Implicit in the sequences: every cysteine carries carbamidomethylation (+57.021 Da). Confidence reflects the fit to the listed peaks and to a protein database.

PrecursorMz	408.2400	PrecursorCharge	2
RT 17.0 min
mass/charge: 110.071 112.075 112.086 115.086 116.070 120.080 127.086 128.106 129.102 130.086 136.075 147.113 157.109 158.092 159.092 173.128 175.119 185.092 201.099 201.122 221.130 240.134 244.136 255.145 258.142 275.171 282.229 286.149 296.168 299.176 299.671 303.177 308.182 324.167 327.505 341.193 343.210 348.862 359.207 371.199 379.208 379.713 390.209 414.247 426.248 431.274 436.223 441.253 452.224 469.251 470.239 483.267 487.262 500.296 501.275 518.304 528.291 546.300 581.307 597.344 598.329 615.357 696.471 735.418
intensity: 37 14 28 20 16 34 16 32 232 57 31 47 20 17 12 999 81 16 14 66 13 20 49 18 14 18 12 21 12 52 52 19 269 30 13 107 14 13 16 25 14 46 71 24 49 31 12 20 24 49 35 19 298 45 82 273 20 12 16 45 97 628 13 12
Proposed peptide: SLPSRQK, probability 0.99
PTMs: none
Molecular formula: C34H62N12O11
Theoretical neutral mass: 814.4661 Da
Mass error: -0.8 ppm
Cleavages seen: 5 of 6
Residues whose order the peaks leave open: S1-L2
Peak annotations:
147.113,y1
275.171,y2
431.274,y3
518.304,y4
615.357,y5
308.182,y5++
201.122,b2
129.102,y1-H2O
130.086,y1-NH3
258.142,y2-NH3
414.247,y3-NH3
500.296,y4-H2O
501.275,y4-NH3
597.344,y5-H2O
598.329,y5-NH3
299.176,y5-H2O++
299.671,y5-NH3++
173.128,a2
185.092,internal-PS
341.193,internal-PSR
469.251,internal-PSRQ
112.086,Imm-R-NH3

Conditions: Sample details: run type: standard. Dissociation method: HCD. These are synthetic peptides, not a digest.